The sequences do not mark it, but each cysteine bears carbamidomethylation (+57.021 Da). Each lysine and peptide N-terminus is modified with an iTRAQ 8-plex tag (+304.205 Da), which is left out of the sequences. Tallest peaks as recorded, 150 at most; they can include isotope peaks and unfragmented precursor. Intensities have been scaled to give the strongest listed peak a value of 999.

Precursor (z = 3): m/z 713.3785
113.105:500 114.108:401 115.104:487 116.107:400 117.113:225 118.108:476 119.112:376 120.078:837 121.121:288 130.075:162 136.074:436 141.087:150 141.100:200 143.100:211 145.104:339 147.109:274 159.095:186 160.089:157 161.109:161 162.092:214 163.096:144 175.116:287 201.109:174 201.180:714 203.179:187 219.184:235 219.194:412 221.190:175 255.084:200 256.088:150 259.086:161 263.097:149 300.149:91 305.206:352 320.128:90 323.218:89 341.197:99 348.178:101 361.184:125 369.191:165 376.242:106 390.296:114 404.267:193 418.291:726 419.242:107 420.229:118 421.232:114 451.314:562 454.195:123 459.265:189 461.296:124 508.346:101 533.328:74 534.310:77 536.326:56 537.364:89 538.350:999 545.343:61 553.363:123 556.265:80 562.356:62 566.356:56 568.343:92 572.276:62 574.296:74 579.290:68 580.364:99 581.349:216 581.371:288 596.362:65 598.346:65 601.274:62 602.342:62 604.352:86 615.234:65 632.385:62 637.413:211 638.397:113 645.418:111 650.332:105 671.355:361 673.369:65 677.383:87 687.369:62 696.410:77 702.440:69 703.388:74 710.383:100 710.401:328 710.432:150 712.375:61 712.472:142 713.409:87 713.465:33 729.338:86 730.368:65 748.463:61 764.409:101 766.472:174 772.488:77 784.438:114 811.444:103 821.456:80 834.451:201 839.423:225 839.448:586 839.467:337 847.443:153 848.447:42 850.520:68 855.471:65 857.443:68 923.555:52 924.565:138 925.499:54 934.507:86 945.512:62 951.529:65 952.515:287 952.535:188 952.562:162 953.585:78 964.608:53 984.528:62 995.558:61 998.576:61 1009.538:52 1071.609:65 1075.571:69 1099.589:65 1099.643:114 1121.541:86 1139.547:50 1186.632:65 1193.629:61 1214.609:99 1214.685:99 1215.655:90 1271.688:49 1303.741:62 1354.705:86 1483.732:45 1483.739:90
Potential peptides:
1) LYEELFDGTEVSK (secure, 99%)
Modified residues: only the fixed ones
Monoisotopic mass: 2137.1404 Da
Mass error: -12.5 ppm
Bond coverage: 11 of 12
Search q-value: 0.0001
Assigned peaks:
m/z 113.11: tag reporter
m/z 114.11: tag reporter
m/z 115.10: tag reporter
m/z 116.11: tag reporter
m/z 117.11: tag reporter
m/z 118.11: tag reporter
m/z 119.11: tag reporter
m/z 121.12: tag reporter
m/z 136.07: imm. Y
m/z 390.30: a1
m/z 418.29: b1
m/z 451.31: y1
m/z 538.35: y2
m/z 553.36: a2
m/z 581.35: b2
m/z 637.41: y3
m/z 710.40: b3
m/z 766.47: y4
m/z 811.44: a4
m/z 839.45: b4
m/z 934.51: b5-H2O
m/z 952.54: b5
m/z 1099.59: b6
m/z 1186.63: y8
m/z 1214.61: b7
m/z 1354.71: b9-H2O
m/z 1483.74: b10-H2O

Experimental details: In terms of species, the sample is from Arachis hypogaea. Conditions of this sample: run type: fraction series; material: shell; extract: high-pH reversed-phase peptide fraction; itraq channels: mixed treatment conditions. Enzyme used for proteolysis: trypsin. The measurements were made on TripleTOF 5600.